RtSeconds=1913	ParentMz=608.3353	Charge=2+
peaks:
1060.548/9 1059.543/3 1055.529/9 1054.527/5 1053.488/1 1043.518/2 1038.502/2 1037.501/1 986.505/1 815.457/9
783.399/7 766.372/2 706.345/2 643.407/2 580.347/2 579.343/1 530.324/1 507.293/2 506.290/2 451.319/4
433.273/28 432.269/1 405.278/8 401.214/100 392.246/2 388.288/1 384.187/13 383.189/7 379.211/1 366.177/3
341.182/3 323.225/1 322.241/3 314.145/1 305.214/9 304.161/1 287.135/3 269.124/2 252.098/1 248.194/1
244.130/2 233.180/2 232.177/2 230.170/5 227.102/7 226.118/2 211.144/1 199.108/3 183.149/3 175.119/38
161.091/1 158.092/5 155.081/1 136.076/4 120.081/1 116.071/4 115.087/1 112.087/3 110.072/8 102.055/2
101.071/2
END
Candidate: [TMTpro]-QPLGDPER, probability 98%
Mods: a TMTpro tag on the N-terminus | Molecular formula: C46[13C]7H87N13[15N]2O17 | Calculated mass: 1214.6580 Da | Bonds covered: 6 of 7 | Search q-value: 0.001
Fragment assignments: 101.071: Imm-Q; 102.055: Imm-E; 112.087: Imm-R-NH3; 158.092: y1-NH3; 175.119: y1; 183.149: int(PL-CO); 199.108: int(PE-CO); 211.144: int(PL); 227.102: int(PE); 287.135: y5 2+; 304.161: y2; 305.214: tag ion; 383.189: int(PLGD); 384.187: y3-NH3; 401.214: y3; 405.278: a1; 433.273: b1; 530.324: b2; 643.407: b3; 766.372: y7-NH3; 783.399: y7; 815.457: b5

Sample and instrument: Sample species: Homo sapiens. Time-resolved IMPRINTS-CETSA was used to profile changes in protein thermal stability and abundance in HEK293 cells treated with urolithin. Cells from three biological replicates treated with DMSO or urolithin for 30 min, 2 h, 6 h and 12 h were heated and multiplexed with TMT16 labels, and each multiplex was fractionated before LC-MS. Experimental condition: strain: HEK293; material: cells; fraction: 2. The protease used was trypsin. Recorded with HCD fragmentation (instrument: Q Exactive).